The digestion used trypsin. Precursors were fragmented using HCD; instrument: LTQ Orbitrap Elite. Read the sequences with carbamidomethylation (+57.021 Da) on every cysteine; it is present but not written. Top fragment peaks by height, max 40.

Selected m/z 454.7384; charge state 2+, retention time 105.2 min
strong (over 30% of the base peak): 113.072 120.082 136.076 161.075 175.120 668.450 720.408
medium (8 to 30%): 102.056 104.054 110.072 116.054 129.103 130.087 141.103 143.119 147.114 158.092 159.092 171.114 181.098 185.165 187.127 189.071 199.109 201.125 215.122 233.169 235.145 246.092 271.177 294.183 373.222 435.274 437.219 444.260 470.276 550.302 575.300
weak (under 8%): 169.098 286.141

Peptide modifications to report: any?
None to report.

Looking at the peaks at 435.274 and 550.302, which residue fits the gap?
The step is 115.028; aspartate (D) has residue mass 115.027 and matches it.

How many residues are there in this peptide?
Number of residues: 8.

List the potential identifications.
GMGLDFLR
Probability: 0.99

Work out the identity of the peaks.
{"175.12": "y1", "435.27": "y3", "550.30": "y4", "720.41": "y6", "189.07": "b2", "246.09": "b3", "158.09": "y1-NH3", "271.18": "y2-NH3", "161.08": "a2", "286.14": "int GLD", "104.05": "Imm-M", "120.08": "Imm-F"}

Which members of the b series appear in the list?
b2 and b3.